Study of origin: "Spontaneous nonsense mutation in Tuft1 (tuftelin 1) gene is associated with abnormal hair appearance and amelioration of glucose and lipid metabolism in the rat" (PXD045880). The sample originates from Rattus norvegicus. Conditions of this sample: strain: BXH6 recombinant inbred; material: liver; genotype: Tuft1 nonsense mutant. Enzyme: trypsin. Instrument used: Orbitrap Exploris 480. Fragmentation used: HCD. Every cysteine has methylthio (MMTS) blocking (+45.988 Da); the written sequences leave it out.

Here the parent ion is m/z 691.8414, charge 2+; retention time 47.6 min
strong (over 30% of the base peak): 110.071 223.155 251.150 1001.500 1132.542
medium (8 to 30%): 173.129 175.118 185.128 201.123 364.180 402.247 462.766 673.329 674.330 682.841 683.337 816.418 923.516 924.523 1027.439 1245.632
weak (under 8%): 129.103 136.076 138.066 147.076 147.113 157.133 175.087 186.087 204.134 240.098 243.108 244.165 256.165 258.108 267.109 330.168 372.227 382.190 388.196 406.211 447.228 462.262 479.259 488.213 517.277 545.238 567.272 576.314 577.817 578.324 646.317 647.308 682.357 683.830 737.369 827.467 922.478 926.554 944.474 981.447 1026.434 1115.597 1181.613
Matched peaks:
175.118 → y1
402.247 → y3
517.277 → y4
646.317 → y5
816.418 → y7
944.474 → y8
1001.500 → y9
1132.542 → y10
1245.632 → y11
251.150 → b2
382.190 → b3
567.272 → b5
737.369 → b7
981.447 → b9
364.180 → b3-H2O
223.155 → a2
682.841 → parent-H2O++
683.337 → parent-NH3++
186.087 → GQ internal
243.108 → GQG internal
110.071 → imm. H
Peptide: HLMGQGLEDLNR
Reliability: 90%
Modifications: none
Calculated monoisotopic mass: 1381.6772 Da
Intensity explained: 63%
Backbone bonds with an ion: 9 of 11